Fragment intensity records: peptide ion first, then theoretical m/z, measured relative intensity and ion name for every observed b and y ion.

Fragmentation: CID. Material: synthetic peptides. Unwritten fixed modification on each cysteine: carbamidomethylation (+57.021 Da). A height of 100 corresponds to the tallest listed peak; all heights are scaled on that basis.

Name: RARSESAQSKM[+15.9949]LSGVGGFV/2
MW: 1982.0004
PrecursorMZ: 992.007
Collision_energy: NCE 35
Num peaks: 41
379.198 1 y4
384.247 18 b3
471.279 17 b4
478.266 6 y5
487.244 3 b9++
505.771 3 y10++
535.287 13 y6
549.287 2 y11++
551.292 16 b10++
600.321 32 b5
613.316 2 y12++
622.320 24 y7
681.351 12 b12++
687.353 5 b6
692.350 20 y14++
724.867 9 b13++
735.404 16 y8
753.378 24 b14++
756.872 17 y15++
758.390 21 b7
800.388 16 y16++
802.912 21 b15++
831.423 24 b16++
859.934 30 b17++
878.438 3 y17++
882.439 4 y9
886.449 26 b8
933.468 100 b18++
973.481 85 b9
1010.534 8 y10
1097.566 12 y11
1101.576 40 b10
1225.625 3 y12
1248.611 12 b11
1296.662 6 y13
1361.695 2 b12
1383.694 38 y14
1448.727 8 b13
1599.768 5 y16
1755.869 5 y17
1826.906 4 y18

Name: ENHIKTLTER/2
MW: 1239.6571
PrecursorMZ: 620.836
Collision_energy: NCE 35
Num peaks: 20
175.119 5 y1
244.093 3 b2
304.162 3 y2
374.222 1 y6++
381.152 31 b3
405.209 9 y3
430.764 1 y7++
469.259 1 b8++
494.236 26 b4
499.293 69 y8++
518.293 13 y4
556.315 36 y9++
723.378 1 b6
747.436 100 y6
836.462 5 b7
860.520 41 y7
937.510 2 b8
997.579 6 y8
1066.553 9 b9
1111.622 2 y9

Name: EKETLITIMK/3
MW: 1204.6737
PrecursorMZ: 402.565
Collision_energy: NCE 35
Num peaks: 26
147.113 7 y1
194.097 1 b3++
196.122 2 y3++
246.646 27 y4++
258.145 2 b2
278.153 40 y2
301.163 12 b5++
303.188 58 y5++
357.705 25 b6++
359.730 13 y6++
387.187 9 b3
391.237 37 y3
408.229 1 b7++
410.254 1 y7++
464.771 5 b8++
488.235 6 b4
492.285 100 y4
530.291 4 b9++
538.823 6 y9++
601.319 17 b5
605.369 43 y5
714.403 3 b6
718.453 1 y6
815.451 1 b7
928.535 1 b8
948.543 1 y8

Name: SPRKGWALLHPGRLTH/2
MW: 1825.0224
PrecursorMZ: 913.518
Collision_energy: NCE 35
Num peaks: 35
257.124 1 y2
341.193 7 b3
370.208 4 y3
448.759 2 b8++
469.288 10 b4
505.301 1 b9++
522.309 3 y9++
526.310 11 y4
583.331 5 y5
650.867 6 y11++
679.378 2 y12++
680.384 57 y6
712.389 13 b6
728.918 25 b13++
743.425 9 y13++
783.426 9 b7
785.460 31 b14++
817.443 34 y7
821.476 94 y14++
835.984 100 b15++
896.510 55 b8
930.527 9 y8
1009.594 24 b9
1043.611 10 y9
1114.648 12 y10
1146.653 82 b10
1243.706 4 b11
1300.727 13 y11
1357.749 19 y12
1456.828 1 b13
1485.844 29 y13
1569.912 2 b14
1641.945 1 y14
1670.960 6 b15
1738.998 1 y15

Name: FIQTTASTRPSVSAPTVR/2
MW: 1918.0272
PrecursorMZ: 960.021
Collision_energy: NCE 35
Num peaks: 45
274.187 1 y2
375.235 1 y3
389.218 5 b3
457.259 1 y9++
472.288 15 y4
490.266 2 b4
535.309 3 y10++
543.325 8 y5
552.296 1 b10++
585.833 5 y11++
591.314 1 b5
595.812 1 b11++
629.349 4 y12++
630.357 13 y6
645.346 2 b12++
662.351 2 b6
664.868 8 y13++
688.862 1 b13++
715.392 8 y14++
724.381 1 b14++
729.425 6 y7
749.383 2 b7
765.915 7 y15++
816.457 4 y8
823.431 1 b16++
829.945 8 y16++
850.430 1 b8
872.965 1 b17++
913.510 100 y9
1006.532 35 b9
1069.611 1 y10
1103.584 1 b10
1170.659 4 y11
1190.616 3 b11
1257.691 2 y12
1289.685 7 b12
1328.728 2 y13
1376.717 9 b13
1429.776 3 y14
1447.754 26 b14
1530.823 1 y15
1544.807 1 b15
1645.854 4 b16
1658.882 1 y16
1744.923 17 b17

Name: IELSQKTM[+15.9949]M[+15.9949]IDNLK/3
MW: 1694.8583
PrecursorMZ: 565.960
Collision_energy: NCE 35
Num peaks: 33
243.134 12 b2
245.137 1 y4++
260.197 1 y2
350.205 1 b6++
356.218 2 b3
374.240 1 y3
375.197 1 y6++
443.250 1 b4
448.714 1 y7++
474.247 1 b8++
489.267 1 y4
499.238 1 y8++
547.765 2 b9++
571.309 1 b5
602.351 2 y5
604.307 1 b10++
627.315 4 y10++
661.820 1 b11++
670.831 24 y11++
699.404 1 b6
718.842 7 b12++
727.373 100 y12++
749.386 1 y6
775.384 1 b13++
791.894 11 y13++
800.451 1 b7
896.422 1 y7
947.487 1 b8
997.469 1 y8
1094.522 1 b9
1125.564 1 y9
1207.606 1 b10
1436.676 1 b12

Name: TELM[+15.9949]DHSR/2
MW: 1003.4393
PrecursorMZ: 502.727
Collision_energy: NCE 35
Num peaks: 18
175.119 3 y1
231.098 32 b2
262.151 14 y2
331.140 4 y5++
344.182 8 b3
372.155 1 b6++
387.682 100 y6++
399.210 19 y3
415.671 2 b7++
452.203 7 y7++
491.217 11 b4
514.237 21 y4
606.244 7 b5
661.272 29 y5
743.303 9 b6
774.356 58 y6
830.335 4 b7
903.399 1 y7

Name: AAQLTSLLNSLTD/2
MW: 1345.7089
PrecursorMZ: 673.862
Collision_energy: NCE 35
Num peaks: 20
235.092 48 y2
271.140 4 b3
348.177 11 y3
384.224 27 b4
435.209 29 y4
485.272 60 b5
549.251 91 y5
572.304 60 b6
662.336 100 y6
685.388 17 b7
775.420 53 y7
798.472 40 b8
862.452 55 y8
912.515 42 b9
963.499 23 y9
999.547 32 b10
1076.583 27 y10
1112.631 86 b11
1204.642 2 y11
1213.679 9 b12

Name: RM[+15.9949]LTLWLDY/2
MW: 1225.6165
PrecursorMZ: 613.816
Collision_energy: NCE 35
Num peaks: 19
182.081 8 y1
297.108 52 y2
304.144 1 b2
316.183 1 b5++
409.223 19 b6++
410.192 25 y3
417.228 6 b3
465.765 30 b7++
518.276 12 b4
523.279 100 b8++
596.271 41 y4
631.360 51 b5
709.356 6 y5
810.403 3 y6
817.439 73 b6
923.487 1 y7
930.523 100 b7
1045.550 31 b8
1070.523 1 y8

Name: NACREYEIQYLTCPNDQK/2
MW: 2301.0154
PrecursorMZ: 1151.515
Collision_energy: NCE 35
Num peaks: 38
390.198 3 y3
502.219 4 b4
504.241 3 y4
569.763 2 y9++
582.759 2 b9++
601.294 52 y5
631.262 4 b5
664.290 7 b10++
690.335 1 y11++
761.325 29 y6
771.356 4 b12++
794.325 15 b6
836.388 4 y13++
851.372 3 b13++
862.372 64 y7
900.909 1 y14++
923.368 52 b7
956.919 2 b15++
975.456 50 y8
978.960 9 y15++
1014.433 3 b16++
1036.452 55 b8
1058.975 12 y16++
1078.462 6 b17++
1094.494 7 y17++
1138.520 35 y9
1164.510 43 b9
1266.578 21 y10
1327.574 78 b10
1379.662 24 y11
1440.658 95 b11
1508.705 15 y12
1541.705 76 b12
1671.768 6 y13
1701.736 100 b13
1798.789 1 b14
1800.811 7 y14
1912.832 5 b15

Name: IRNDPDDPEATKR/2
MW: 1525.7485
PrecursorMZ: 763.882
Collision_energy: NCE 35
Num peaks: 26
270.192 2 b2
303.214 1 y2
356.175 1 b6++
384.235 1 b3
404.262 1 y3
466.228 1 y8++
475.299 7 y4
499.262 53 b4
514.754 1 y9++
562.254 1 b10++
596.315 1 b5
604.341 1 y5
629.289 1 y11++
701.394 100 y6
707.339 1 y12++
711.342 20 b6
816.421 17 y7
826.369 85 b7
931.448 1 y8
1028.501 41 y9
1052.464 3 b9
1123.501 1 b10
1143.528 1 y10
1224.549 1 b11
1257.571 1 y11
1352.644 6 b12

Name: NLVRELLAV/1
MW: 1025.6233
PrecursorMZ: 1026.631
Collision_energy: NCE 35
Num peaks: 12
302.207 1 y3
327.203 6 b3
415.292 1 y4
483.304 21 b4
544.334 2 y5
612.346 11 b5
700.435 8 y6
725.430 10 b6
799.504 6 y7
838.515 35 b7
909.552 100 b8
912.588 5 y8

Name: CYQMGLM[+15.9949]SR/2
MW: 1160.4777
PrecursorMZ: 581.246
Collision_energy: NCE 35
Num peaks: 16
175.119 7 y1
262.151 19 y2
290.150 1 y5++
324.101 36 b2
409.186 40 y3
452.160 97 b3
501.231 12 y8++
522.270 16 y4
579.292 1 y5
640.222 10 b5
710.332 91 y6
753.306 18 b6
838.391 100 y7
900.341 31 b7
987.373 6 b8
1001.454 3 y8